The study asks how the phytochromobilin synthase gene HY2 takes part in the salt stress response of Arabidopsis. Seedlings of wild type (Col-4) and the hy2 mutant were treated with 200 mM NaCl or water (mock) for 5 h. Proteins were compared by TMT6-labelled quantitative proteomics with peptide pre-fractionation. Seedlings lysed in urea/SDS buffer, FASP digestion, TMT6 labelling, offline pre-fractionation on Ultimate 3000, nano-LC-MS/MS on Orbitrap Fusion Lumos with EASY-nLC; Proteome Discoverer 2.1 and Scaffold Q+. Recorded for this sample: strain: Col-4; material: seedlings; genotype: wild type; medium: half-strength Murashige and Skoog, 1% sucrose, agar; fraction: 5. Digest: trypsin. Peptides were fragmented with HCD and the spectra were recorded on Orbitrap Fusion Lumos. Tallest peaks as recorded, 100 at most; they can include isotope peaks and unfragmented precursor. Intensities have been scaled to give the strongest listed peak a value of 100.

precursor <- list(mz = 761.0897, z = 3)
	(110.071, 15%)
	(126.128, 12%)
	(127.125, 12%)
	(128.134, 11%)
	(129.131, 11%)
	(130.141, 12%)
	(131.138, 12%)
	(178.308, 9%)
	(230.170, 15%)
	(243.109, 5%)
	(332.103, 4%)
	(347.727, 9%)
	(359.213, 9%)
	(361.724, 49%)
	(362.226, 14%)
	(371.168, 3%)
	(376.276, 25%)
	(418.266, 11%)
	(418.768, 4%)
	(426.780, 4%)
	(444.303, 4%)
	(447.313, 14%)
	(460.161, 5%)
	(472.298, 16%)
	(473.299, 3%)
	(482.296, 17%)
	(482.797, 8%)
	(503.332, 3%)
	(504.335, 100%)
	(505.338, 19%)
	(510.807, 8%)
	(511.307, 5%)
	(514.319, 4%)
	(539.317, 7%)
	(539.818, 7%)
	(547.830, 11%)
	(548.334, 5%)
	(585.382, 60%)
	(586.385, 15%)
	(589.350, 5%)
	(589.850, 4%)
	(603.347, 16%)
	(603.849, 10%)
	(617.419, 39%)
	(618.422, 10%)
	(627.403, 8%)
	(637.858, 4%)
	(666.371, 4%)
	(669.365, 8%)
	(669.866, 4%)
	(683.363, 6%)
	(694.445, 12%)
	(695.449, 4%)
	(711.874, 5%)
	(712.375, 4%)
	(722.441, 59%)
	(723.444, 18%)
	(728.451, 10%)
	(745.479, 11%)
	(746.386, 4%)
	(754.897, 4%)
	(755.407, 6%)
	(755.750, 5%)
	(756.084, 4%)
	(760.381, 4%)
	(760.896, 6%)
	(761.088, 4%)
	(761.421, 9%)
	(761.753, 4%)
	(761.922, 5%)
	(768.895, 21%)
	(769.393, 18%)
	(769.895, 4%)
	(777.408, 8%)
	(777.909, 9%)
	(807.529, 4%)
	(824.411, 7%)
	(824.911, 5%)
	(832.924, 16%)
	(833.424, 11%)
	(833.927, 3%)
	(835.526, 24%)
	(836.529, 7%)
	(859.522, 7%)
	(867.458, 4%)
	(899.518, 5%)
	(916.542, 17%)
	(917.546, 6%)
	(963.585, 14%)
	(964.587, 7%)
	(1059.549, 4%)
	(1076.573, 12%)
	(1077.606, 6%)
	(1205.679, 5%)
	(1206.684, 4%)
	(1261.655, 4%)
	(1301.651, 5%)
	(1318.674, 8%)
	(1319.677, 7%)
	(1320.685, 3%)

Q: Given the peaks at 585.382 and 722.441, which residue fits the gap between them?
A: A difference of 137.059 is observed; it matches histidine (H), residue mass 137.059.

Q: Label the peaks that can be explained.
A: y1 = 376.276; y2 = 447.313; y3 = 504.335; y4 = 617.419; y5 = 745.479; y6 = 859.522; y7 = 916.542; y8 = 1076.573; y10 = 1261.655; y11 = 1318.674; b1 = 359.213; b2 = 472.298; b3 = 585.382; b4 = 722.441; b4(2+) = 361.724; b5 = 835.526; b5(2+) = 418.266; b6 = 963.585; b6(2+) = 482.296; b7(2+) = 510.807; b8(2+) = 539.317; b9 = 1205.679; b9(2+) = 603.347; b10(2+) = 683.363; b11(2+) = 711.874; b12(2+) = 768.895; b13(2+) = 832.924; y5-17 = 728.451; y7-17 = 899.518; y8-17 = 1059.549; y11-17 = 1301.651; b13-17(2+) = 824.411; a2 = 444.303; a4 = 694.445; a5 = 807.529; precursor-17(3+) = 755.407; precursor(3+) = 761.088; int. NQ = 243.109; int. C[Carbamidomethyl]GN = 332.103; int. QGGQ = 371.168; int. QC[Carbamidomethyl]GN = 460.161; imm H = 110.071; tag ion = 230.170; reporter = 126.128; reporter = 127.125; reporter = 128.134; reporter = 129.131; reporter = 130.141; reporter = 131.138; b4(2+) iso1 = 362.226; b5(2+) iso1 = 418.768; b2 iso1 = 473.299; b6(2+) iso1 = 482.797; y3 iso1 = 505.338; b7(2+) iso1 = 511.307; b8(2+) iso1 = 539.818; b3 iso1 = 586.385; b9(2+) iso1 = 603.849; y4 iso1 = 618.422; a4 iso1 = 695.449; b11(2+) iso1 = 712.375; b4 iso1 = 723.444; precursor(3+) iso1 = 761.421; precursor(3+) iso2 = 761.753; b12(2+) iso1 = 769.393; b12(2+) iso2 = 769.895; b13-17(2+) iso1 = 824.911; b13(2+) iso1 = 833.424; b13(2+) iso2 = 833.927; b5 iso1 = 836.529; y7 iso1 = 917.546; b6 iso1 = 964.587; b9 iso1 = 1206.684; y11 iso1 = 1319.677; y11 iso2 = 1320.685

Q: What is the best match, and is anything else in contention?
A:
#1 [TMT6plex]-EILHIQGGQC[Carbamidomethyl]GNQIGAK[TMT6plex]: high

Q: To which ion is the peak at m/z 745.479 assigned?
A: That peak, m/z 745.479, is y5: the last 5 residues (QIGAK), charge 1+.